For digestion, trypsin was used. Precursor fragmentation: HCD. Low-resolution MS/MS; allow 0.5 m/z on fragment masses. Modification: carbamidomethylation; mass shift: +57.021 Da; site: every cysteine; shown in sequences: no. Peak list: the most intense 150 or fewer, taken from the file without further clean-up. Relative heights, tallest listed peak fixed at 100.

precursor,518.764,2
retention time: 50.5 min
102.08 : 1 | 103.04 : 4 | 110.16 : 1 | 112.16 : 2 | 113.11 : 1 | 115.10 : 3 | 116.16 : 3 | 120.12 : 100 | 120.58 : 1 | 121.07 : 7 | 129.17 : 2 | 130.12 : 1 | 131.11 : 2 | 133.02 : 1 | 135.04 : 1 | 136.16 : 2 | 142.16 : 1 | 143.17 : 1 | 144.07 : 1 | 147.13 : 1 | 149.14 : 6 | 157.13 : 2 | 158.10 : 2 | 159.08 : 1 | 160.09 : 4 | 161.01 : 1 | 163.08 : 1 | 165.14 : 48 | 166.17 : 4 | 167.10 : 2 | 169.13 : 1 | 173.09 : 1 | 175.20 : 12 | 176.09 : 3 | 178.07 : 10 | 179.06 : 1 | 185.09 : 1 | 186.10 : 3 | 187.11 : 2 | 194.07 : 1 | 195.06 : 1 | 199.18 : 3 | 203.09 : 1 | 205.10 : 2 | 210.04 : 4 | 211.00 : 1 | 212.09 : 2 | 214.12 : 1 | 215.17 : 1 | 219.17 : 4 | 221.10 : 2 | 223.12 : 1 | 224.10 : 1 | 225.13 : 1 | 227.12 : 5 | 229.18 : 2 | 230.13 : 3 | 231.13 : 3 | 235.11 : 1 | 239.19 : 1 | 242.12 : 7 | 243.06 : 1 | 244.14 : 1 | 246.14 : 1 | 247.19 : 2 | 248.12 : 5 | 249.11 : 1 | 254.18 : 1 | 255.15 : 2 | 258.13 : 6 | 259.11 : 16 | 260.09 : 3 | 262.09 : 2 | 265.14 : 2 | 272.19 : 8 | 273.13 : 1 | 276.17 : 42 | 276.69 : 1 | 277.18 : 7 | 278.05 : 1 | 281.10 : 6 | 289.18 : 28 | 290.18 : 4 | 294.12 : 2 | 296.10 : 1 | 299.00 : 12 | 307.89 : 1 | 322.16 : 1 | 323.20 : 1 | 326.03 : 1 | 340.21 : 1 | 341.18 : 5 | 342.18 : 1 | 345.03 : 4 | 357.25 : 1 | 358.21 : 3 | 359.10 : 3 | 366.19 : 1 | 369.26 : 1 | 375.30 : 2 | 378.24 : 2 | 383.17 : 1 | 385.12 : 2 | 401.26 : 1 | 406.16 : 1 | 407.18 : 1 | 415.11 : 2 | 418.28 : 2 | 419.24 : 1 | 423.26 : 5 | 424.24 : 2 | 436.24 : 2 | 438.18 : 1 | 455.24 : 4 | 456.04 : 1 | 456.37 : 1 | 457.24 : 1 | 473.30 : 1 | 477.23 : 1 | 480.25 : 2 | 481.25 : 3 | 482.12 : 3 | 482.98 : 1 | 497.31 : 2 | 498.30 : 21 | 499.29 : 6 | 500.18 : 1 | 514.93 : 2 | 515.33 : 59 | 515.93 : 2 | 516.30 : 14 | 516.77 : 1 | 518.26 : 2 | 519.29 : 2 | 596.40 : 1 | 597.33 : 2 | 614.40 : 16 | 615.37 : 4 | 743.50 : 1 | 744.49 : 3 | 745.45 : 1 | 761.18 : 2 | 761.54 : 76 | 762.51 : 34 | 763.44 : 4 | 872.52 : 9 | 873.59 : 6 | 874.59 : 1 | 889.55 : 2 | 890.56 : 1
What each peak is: 175.20 = y(1) +R | 289.18 = y(2) +N | 418.28 = y(3) +E | 515.33 = y(4) +P | 614.40 = y(5) +V | 761.54 = y(6) +F | 889.55 = y(7) +Q | 276.17 = b(2) +FQ | 423.26 = b(3) +F | 272.19 = y(2)-NH3 | 498.30 = y(4)-NH3 | 299.00 = y(5)-H2O^2 | 744.49 = y(6)-NH3 | 872.52 = y(7)-NH3 | 259.11 = b(2)-NH3 | 248.12 = a(2) | 419.24 = y(3) isotope | 424.24 = b(3) isotope | 499.29 = y(4)-NH3 isotope | 615.37 = y(5) isotope | 745.45 = y(6)-NH3 isotope | 762.51 = y(6) isotope | 873.59 = y(7)-NH3 isotope | 890.56 = y(7) isotope
Best match: FQFVPENR
Confidence: confident, 99%
Alternatives: none close
Calculated monoisotopic mass: 1035.5138 Da
Backbone bonds with an ion: 7 of 7
Measured neutral mass: 1035.513 Da